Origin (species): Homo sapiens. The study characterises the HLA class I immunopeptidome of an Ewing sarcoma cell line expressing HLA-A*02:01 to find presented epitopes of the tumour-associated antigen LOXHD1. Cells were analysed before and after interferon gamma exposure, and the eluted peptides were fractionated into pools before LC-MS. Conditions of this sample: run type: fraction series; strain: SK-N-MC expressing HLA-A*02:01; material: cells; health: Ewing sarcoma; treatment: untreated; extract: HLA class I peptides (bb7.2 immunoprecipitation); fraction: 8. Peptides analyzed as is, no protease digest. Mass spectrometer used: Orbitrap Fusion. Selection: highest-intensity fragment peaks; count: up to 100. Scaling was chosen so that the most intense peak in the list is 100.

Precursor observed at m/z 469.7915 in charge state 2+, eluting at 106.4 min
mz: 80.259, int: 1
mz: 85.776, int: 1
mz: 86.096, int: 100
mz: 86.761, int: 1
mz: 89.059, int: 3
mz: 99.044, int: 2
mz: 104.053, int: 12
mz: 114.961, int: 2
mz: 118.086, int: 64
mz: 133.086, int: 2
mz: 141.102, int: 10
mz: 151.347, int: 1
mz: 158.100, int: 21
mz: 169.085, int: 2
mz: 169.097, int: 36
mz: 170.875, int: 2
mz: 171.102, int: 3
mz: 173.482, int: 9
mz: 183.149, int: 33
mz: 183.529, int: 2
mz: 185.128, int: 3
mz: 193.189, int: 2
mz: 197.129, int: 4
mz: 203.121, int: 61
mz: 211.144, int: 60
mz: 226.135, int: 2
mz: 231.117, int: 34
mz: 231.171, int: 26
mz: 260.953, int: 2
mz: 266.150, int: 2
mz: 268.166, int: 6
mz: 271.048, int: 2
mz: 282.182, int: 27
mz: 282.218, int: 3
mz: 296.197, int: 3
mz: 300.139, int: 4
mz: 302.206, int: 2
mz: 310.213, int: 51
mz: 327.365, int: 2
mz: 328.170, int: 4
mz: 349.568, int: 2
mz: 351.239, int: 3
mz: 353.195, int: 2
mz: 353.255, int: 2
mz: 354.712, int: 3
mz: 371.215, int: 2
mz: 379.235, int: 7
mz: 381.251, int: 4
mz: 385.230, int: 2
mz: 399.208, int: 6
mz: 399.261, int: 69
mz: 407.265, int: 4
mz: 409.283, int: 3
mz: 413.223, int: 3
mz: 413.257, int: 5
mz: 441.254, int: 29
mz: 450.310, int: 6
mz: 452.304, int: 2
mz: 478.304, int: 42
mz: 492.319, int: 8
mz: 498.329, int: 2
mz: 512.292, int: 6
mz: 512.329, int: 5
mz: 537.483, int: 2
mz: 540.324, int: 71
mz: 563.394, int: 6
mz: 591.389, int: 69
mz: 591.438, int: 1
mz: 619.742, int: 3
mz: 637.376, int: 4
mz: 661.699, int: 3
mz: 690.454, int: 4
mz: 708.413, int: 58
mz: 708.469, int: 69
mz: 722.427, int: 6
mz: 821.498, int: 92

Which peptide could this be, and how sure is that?
MVPLVPALV
Confidence: 99%
Alternative assignments: none found

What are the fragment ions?
- immonium L/I, 86.096
- immonium M, 104.053
- y1, 118.086
- internal PA-CO, 141.102
- internal PA, 169.097
- internal PL-CO, 183.149
- internal AL, 185.128
- internal VP, 197.129
- a2, 203.121
- internal PL, 211.144
- b2, 231.117
- y2, 231.171
- internal VPA, 268.166
- internal PAL, 282.182
- y3, 302.206
- internal VPL, 310.213
- b3, 328.170
- y4-H2O, 381.251
- y4, 399.261
- internal PLVP, 407.265
- internal VPLV, 409.283
- a4, 413.257
- b4, 441.254
- internal PLVPA, 478.304
- y5, 498.329
- a5, 512.329
- b5, 540.324
- internal PLVPAL, 591.389
- b6, 637.376
- b7, 708.413
- y7, 708.469
- b8, 821.498

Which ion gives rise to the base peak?
Peak at m/z 86.096, assigned immonium L/I: the immonium ion of leucine or isoleucine.